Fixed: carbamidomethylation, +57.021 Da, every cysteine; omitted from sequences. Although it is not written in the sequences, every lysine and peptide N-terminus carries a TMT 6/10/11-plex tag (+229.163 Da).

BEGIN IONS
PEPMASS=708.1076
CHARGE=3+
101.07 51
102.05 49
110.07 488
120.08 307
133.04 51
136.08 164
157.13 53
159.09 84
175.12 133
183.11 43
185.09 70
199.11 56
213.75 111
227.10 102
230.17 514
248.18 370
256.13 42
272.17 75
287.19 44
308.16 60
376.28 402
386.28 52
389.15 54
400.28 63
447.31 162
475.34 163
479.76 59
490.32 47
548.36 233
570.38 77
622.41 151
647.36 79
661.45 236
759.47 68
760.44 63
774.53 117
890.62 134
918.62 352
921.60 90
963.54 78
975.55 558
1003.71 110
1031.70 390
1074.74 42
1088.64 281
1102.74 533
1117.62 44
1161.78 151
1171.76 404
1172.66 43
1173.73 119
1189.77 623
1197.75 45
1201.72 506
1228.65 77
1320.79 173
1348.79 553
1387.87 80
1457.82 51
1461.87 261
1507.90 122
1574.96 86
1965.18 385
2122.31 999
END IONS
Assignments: y1 +K (376.28) | y2 +A (447.31) | y3 +T (548.36) | y4 +L (661.45) | y5 +I (774.53) | y6 +F (921.60) | b1 +G (287.19) | b5 (975.55) | b6 +L (1088.64) | b7 +L (1201.72) | b8 +F (1348.79) | b9 +I (1461.87) | b10 +L (1574.96) | a7 (1173.73) | a8 (1320.79) | precursor (2122.31) | imm(E) (102.05) | imm(F) (120.08) | tag ion (230.17)
Peptide call: GESKDLLFILTAK
Reliability: high
PTMs: only the fixed ones; Bond coverage: 9 of 12; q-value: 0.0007; Source protein: DNA damage-binding protein 1 (DDB1, Q16531); Location: 71-83; Species: Homo sapiens; Residues whose order the peaks leave open: E2-D5

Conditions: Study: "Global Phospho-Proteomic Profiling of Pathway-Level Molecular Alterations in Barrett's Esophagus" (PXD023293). In terms of species, the sample is from Homo sapiens. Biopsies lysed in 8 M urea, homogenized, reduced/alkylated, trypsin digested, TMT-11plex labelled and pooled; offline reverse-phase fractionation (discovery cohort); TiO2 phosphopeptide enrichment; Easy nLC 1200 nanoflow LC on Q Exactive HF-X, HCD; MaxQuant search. Sample conditions: material: esophageal biopsy; multiplexed: Barrett's esophagus, paired adjacent normal and non-Barrett's control biopsies. Digest: trypsin. Instrument used: Q Exactive HF-X. Charge deconvolution was applied to those fragments whose charge was readable.